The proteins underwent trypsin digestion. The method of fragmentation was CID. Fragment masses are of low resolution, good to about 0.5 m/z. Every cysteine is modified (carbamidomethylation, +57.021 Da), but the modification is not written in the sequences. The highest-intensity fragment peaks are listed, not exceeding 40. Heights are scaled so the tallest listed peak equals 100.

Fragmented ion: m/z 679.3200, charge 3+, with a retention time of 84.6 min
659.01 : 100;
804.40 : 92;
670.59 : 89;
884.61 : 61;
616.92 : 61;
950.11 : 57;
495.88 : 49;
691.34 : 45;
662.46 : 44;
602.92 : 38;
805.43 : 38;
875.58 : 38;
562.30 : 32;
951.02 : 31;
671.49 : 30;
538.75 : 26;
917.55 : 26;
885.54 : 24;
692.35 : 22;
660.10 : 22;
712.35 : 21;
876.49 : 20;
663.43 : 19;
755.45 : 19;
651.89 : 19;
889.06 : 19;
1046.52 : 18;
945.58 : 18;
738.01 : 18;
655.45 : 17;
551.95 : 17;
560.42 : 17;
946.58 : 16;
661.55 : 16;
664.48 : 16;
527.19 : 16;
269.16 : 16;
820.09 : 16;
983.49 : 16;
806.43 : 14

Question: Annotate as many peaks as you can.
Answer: 562.30 [y5], 691.34 [y6 +E], 804.40 [y7 +L], 917.55 [y8 +I], 1046.52 [y9 +E], 755.45 [y13^2], 820.09 [y14^2 +E], 884.61 [y15^2 +E], 950.11 [y16^2 +M], 269.16 [b2 +HM], 527.19 [b4 +EE], 712.35 [b6 +GK], 495.88 [b8^2 +YD], 560.42 [b9^2 +E], 616.92 [b10^2 +I], 738.01 [b12^2 +LE], 889.06 [b15^2 +ACA], 945.58 [b16^2 +L], 875.58 [y15-H2O^2 or b7], 692.35 [y6 13C], 805.43 [y7 13C]

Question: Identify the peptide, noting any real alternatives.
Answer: HMEEGKYDEILEACALK (confidence 99%)

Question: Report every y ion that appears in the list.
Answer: y5, y6, y7, y8, y9, y13, y14, y15 and y16.

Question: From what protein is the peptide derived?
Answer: ABC-type glutathione-S-conjugate transporter (A0A8W8KS48), residues 747 to 763.

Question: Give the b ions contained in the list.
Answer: b2, b4, b6, b8, b9, b10, b12, b15 and b16.

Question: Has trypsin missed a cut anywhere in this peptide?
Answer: 1 (after K6).